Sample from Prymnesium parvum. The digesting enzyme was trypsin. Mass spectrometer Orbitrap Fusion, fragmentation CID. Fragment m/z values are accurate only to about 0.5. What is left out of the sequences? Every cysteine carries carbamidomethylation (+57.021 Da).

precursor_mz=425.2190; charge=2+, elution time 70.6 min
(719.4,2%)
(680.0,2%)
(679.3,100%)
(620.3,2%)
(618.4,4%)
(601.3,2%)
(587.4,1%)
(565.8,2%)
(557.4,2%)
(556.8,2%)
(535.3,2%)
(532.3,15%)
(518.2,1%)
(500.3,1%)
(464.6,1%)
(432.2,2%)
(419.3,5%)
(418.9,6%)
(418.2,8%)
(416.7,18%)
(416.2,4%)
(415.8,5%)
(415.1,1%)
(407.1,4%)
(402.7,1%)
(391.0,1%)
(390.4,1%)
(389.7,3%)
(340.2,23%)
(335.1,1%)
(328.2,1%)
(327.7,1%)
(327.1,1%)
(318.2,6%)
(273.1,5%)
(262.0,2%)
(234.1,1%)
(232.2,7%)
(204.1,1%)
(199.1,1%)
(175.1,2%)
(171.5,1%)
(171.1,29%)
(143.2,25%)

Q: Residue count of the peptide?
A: It contains 7 residues.

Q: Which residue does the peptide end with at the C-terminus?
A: Arginine [R].

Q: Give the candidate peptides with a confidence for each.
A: AVFNWGR
P(correct): 99%
Other candidates: none

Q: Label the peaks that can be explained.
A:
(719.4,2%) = unknown
(680.0,2%) = unknown
(679.3,100%) = y5
(620.3,2%) = unknown
(618.4,4%) = b5
(601.3,2%) = unknown
(587.4,1%) = unknown
(565.8,2%) = unknown
(557.4,2%) = unknown
(556.8,2%) = unknown
(535.3,2%) = unknown
(532.3,15%) = y4
(518.2,1%) = unknown
(500.3,1%) = unknown
(464.6,1%) = unknown
(432.2,2%) = unknown
(419.3,5%) = unknown
(418.9,6%) = unknown
(418.2,8%) = y3
(416.7,18%) = unknown
(416.2,4%) = precursor-H2O++
(415.8,5%) = unknown
(415.1,1%) = unknown
(407.1,4%) = unknown
(402.7,1%) = unknown
(391.0,1%) = unknown
(390.4,1%) = unknown
(389.7,3%) = y6++
(340.2,23%) = y5++
(335.1,1%) = unknown
(328.2,1%) = unknown
(327.7,1%) = unknown
(327.1,1%) = unknown
(318.2,6%) = b3
(273.1,5%) = unknown
(262.0,2%) = unknown
(234.1,1%) = unknown
(232.2,7%) = y2
(204.1,1%) = unknown
(199.1,1%) = unknown
(175.1,2%) = y1
(171.5,1%) = unknown
(171.1,29%) = b2
(143.2,25%) = a2

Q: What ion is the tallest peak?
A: The peak at m/z 679.3 comes from y5, that is, the last 5 residues (FNWGR), charge 1+.